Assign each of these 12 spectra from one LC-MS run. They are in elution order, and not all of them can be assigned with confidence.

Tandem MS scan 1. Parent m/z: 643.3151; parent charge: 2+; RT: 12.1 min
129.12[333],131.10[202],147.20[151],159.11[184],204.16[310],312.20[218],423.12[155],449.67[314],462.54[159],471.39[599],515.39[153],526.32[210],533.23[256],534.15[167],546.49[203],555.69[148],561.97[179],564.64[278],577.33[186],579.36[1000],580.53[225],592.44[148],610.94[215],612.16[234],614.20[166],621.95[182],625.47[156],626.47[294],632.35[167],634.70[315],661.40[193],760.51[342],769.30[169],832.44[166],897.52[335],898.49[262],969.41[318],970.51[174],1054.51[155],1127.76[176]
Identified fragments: no ion series assigned
Leading candidate: unassigned

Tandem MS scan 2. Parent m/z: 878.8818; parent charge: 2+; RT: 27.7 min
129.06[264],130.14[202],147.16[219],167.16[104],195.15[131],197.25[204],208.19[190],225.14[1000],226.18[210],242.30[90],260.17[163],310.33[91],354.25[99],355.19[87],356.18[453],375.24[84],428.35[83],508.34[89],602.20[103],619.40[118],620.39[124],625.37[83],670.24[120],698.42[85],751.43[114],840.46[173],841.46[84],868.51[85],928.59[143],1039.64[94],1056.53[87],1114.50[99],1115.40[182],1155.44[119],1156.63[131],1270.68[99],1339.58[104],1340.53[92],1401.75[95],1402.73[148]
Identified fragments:
129.06	y1-H2O
147.16	y1
197.25	a2
225.14	b2
242.30	y2-H2O
260.17	y2
356.18	b3
602.20	b5
928.59	y9
1056.53	y10
1270.68	y12
1339.58	b12
1340.53	b12 M+1
1401.75	y13
Leading candidate: SHMMDVQGSTQDSAIK, carrying a sodium ion in place of a proton (+21.982 Da) at an undetermined site
Probability correct: 90%

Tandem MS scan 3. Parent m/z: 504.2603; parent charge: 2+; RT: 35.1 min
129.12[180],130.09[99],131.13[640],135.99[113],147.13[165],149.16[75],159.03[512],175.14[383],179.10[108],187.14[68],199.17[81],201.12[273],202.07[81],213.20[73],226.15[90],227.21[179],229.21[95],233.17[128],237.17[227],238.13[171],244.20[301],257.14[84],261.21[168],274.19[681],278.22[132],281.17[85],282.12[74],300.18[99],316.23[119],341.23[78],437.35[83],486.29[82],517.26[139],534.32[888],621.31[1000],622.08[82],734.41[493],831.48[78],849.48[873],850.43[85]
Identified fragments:
131.13	a2
135.99	imm(Y)
159.03	b2
175.14	y1
257.14	y2-NH3 or b3-NH3
274.19	y2
437.35	y3
517.26	y4-NH3
534.32	y4
621.31	y5
734.41	y6
831.48	y7-H2O
849.48	y7
850.43	y7 M+1
Leading candidate: SADLSPYVR
Probability correct: 99%
Error: -2.3 ppm

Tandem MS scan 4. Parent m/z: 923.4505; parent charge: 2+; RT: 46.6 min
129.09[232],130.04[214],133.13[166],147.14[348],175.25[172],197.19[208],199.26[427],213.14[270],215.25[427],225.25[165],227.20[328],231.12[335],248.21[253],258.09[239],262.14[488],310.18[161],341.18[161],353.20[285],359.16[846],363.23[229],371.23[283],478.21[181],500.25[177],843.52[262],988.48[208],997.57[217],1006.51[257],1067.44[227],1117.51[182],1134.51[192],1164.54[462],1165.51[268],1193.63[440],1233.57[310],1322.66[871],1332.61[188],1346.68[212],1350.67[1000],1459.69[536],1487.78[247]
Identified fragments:
129.09	y1-H2O
147.14	y1
215.25	a2
225.25	b2-H2O
262.14	y2
341.18	y3-H2O
353.20	b3-H2O
359.16	y3
371.23	b3
478.21	y4-H2O
500.25	b4
843.52	y7
988.48	y8-H2O
1006.51	y8
1117.51	y9-NH3
1134.51	y9
1233.57	y10
1332.61	b11-H2O
1346.68	y11
1350.67	b11
1487.78	b12
Leading candidate: ELQELVQYPVEHPDK and a sodium ion in place of a proton (+21.982 Da), position not fixed by the fragments
Probability correct: 90%

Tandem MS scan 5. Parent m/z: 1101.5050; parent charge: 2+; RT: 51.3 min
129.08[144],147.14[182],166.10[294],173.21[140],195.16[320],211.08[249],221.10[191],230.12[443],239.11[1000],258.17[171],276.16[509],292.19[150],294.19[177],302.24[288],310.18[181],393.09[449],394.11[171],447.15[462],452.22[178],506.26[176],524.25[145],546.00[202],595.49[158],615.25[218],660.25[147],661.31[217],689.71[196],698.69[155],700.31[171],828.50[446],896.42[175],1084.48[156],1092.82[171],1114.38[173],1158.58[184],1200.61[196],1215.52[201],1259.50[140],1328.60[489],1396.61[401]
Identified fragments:
129.08	y1-H2O
147.14	y1
211.08	a2
221.10	b2-H2O
239.11	b2
258.17	y2-H2O
276.16	y2
310.18	a3
447.15	y4
452.22	b4
615.25	b5
1092.82	parent-H2O++
1114.38	y11
1215.52	y12
1259.50	b13
1328.60	y13
1396.61	b14
Leading candidate: HTVNYGSDLTGGGDLFVGNEK with a sodium ion in place of a proton (+21.982 Da); the site is not settled
Probability correct: 90%

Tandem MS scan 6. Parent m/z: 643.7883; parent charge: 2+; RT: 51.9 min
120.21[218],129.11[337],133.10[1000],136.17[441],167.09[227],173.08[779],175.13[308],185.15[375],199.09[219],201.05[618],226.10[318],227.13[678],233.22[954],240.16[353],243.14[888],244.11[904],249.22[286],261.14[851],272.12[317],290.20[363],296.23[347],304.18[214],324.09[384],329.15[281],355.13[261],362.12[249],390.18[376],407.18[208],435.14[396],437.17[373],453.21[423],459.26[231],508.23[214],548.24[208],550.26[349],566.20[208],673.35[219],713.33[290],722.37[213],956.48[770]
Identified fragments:
133.10	y1
136.17	imm(Y)
233.22	a2
243.14	y2-H2O or b2-H2O
261.14	y2 or b2
362.12	a3
390.18	y3 or b3
550.26	b4
713.33	b5
Leading candidate: FIEC(cam)YIAEQN
Probability correct: 99%
Error: -2.2 ppm

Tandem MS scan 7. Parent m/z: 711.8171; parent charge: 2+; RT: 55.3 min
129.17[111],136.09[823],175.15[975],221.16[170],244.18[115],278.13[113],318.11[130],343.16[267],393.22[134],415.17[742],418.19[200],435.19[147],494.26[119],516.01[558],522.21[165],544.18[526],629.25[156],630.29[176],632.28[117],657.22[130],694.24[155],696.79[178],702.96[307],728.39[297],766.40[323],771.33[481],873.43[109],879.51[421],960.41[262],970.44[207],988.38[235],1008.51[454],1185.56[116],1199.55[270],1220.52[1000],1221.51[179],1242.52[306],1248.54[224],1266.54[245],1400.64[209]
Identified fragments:
175.15	y1
221.16	b2
278.13	b3
415.17	b4
418.19	y3-NH3
435.19	y3
522.21	y4
544.18	b5
629.25	a6
630.29	y11++
657.22	b6
702.96	parent-H2O++
766.40	y6
873.43	a8
879.51	y7
960.41	a9
970.44	b9-H2O
988.38	b9
1008.51	y8
1185.56	y10-NH3
1242.52	y11-NH3
1248.54	b11
Leading candidate: YGGDEIPFSPYR, carrying a sodium ion in place of a proton (+21.982 Da) at an undetermined site
Probability correct: 90%

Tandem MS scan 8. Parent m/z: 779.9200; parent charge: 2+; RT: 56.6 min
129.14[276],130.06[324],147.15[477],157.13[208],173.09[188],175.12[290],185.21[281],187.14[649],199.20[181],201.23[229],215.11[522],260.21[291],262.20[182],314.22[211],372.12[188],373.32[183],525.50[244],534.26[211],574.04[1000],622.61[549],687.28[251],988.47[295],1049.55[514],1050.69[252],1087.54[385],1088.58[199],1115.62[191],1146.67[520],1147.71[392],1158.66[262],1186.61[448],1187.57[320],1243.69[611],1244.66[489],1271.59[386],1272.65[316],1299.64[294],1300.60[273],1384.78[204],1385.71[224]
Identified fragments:
129.14	y1-H2O
130.06	y1-NH3
147.15	y1
187.14	a2
215.11	b2
260.21	y2
373.32	y3
525.50	y9++
574.04	y10++
622.61	y11++
988.47	b9
1049.55	y9
1050.69	y9 M+1
1087.54	b10
1088.58	b10 M+1
1146.67	y10
1147.71	y10 M+1
1186.61	b11
1187.57	b11 M+1
1243.69	y11
1244.66	y11 M+1
1299.64	b12
1300.60	b12 M+1
1384.78	a13
Leading candidate: DVTPPPETEVVLIK, carrying a sodium ion in place of a proton (+21.982 Da) at an undetermined site
Probability correct: 90%

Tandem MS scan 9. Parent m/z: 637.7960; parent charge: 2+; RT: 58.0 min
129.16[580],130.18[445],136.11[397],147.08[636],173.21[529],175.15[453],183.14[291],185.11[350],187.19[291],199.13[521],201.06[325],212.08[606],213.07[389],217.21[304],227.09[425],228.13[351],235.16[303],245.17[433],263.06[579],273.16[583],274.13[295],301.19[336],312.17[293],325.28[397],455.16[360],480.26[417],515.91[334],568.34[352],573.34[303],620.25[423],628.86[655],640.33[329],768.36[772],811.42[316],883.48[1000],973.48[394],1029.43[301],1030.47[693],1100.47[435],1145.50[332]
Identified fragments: no ion series assigned
Leading candidate: unidentified

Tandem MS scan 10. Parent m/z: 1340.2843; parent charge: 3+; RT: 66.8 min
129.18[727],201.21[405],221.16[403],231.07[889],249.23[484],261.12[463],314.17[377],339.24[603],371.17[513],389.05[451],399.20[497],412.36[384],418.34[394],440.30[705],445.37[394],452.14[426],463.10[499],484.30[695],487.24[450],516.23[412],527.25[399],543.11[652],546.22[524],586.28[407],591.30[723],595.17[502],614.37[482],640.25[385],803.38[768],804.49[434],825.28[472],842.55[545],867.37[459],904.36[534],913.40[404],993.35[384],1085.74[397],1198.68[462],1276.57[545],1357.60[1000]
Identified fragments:
221.16	a2
231.07	b2-H2O
249.23	b2
261.12	y2
371.17	y3-H2O
463.10	b4
546.22	b5-H2O
591.30	y5
803.38	y7
804.49	y7 M+1
904.36	y8
993.35	y18++
Leading candidate: FTVDTISAGQGDVMVFVEDPEGNKEEAQVTPDSDKNK with a sodium ion in place of a proton (+21.982 Da) (unlocalised)
Probability correct: 40%

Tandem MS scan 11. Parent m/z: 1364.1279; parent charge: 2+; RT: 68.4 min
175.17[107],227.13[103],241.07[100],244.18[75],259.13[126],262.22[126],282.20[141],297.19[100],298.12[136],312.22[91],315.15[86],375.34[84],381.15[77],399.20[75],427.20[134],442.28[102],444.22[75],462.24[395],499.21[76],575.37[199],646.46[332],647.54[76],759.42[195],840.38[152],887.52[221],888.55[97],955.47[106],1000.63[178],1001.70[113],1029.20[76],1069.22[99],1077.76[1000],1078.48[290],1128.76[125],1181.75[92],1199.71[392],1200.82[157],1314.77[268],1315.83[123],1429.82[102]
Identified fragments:
175.17	y1
241.07	b2-H2O
244.18	y2-H2O
259.13	b2
262.22	y2
312.22	b3-H2O
375.34	y3
427.20	b4-H2O
444.22	y4-H2O
462.24	y4
575.37	y5
646.46	y6
647.54	y6 M+1
759.42	y7
887.52	y8
888.55	y8 M+1
1000.63	y9
1001.70	y9 M+1
1029.20	y19++
1077.76	y20++
1128.76	y10
1181.75	y11-H2O
1199.71	y11
1200.82	y11 M+1
1314.77	y12
1315.83	y12 M+1
1429.82	y13
Leading candidate: EEADQPPSC(cam)GPEDDAQLQLALSLSR isolated at M+1
Probability correct: 90%
Runners-up: EEADQ(deam)PPSC(cam)GPEDDAQLQLALSLSR [10%]

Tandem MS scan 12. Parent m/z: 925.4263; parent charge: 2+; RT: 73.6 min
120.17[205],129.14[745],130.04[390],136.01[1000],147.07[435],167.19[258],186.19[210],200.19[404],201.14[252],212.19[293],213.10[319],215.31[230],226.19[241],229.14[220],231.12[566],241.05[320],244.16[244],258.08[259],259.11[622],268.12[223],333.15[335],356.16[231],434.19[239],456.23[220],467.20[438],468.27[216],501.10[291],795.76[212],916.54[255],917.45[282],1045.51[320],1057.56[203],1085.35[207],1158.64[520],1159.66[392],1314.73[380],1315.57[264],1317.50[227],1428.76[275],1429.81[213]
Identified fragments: no ion series assigned
Leading candidate: no peptide assigned

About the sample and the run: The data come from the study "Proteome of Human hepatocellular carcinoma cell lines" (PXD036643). The biological source of the sample is Homo sapiens. Sample details: run type: fraction series; strain: HCCLM3; material: cultured cells; health: hepatocellular carcinoma; medium: DMEM with 10% fetal bovine serum; extract: whole-cell lysate tryptic peptides, high-pH reversed-phase fractionated; fraction: 3. Digestion protease: trypsin. For these measurements the instrument was Q Exactive HF and fragmentation was done by HCD. Expect fragment mass errors of up to 0.5 m/z.